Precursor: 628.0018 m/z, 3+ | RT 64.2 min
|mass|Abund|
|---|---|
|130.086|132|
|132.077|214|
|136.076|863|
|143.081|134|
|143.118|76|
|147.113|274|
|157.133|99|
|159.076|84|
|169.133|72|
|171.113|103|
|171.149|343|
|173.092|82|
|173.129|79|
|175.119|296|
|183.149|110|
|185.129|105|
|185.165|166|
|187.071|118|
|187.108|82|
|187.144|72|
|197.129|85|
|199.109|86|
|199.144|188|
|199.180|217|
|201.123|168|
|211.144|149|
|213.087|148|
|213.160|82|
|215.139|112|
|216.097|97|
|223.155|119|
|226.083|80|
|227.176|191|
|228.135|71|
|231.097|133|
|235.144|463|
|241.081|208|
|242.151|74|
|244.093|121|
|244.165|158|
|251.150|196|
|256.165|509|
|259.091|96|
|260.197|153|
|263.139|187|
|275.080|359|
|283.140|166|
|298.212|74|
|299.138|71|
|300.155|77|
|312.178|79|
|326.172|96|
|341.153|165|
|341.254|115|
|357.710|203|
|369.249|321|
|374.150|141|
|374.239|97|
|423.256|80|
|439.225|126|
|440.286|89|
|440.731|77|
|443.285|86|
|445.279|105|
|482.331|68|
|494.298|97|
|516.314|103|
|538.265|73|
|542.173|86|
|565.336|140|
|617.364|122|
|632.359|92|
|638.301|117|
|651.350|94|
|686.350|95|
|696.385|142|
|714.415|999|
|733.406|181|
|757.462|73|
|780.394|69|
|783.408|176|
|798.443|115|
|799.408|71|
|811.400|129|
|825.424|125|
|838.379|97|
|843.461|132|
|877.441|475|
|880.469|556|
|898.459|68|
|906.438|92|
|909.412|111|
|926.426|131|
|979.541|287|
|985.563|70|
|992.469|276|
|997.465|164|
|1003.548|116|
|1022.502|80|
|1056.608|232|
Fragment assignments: y1 +K = 147.113 | y2 +L = 260.197 | y3 +N = 374.239 | y4 +A = 445.279 | y5 +A = 516.314 | y6 +T = 617.364 | y7 +P = 714.415 | y7^2+ = 357.710 | y8 +E = 843.461 | b2 +AA = 143.081 | b3 +I = 256.165 | b4 +I = 369.249 | b5 +L = 482.331 | y1-17 = 130.086 | a4 = 341.254 | internal AII = 298.212 | internal LAD = 300.155
Likeliest peptide: AAIILADENQEPTAANLK (confidence 99%)
Modifications: none | Theoretical neutral mass: 1880.9844 Da | Error: -0.4 ppm | Share of listed intensity explained: 22% | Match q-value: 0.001 | Neutral mass: 1880.984 Da | Specificity: one end was not made by the enzyme

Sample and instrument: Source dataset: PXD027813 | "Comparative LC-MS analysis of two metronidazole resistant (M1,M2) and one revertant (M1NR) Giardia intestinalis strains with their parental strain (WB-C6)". The sample comes from Giardia lamblia ATCC 50803. Trophozoites grown to 80% confluence in TYI-S-33, PBS-washed pellets lysed in octyl glucopyranoside/6 M urea, reduced, alkylated, on-filter trypsin digest; label-free 150 min C18 reversed-phase gradient on Q Exactive Plus Orbitrap. The sample was digested using trypsin. Run on Q Exactive Plus, fragmented with HCD.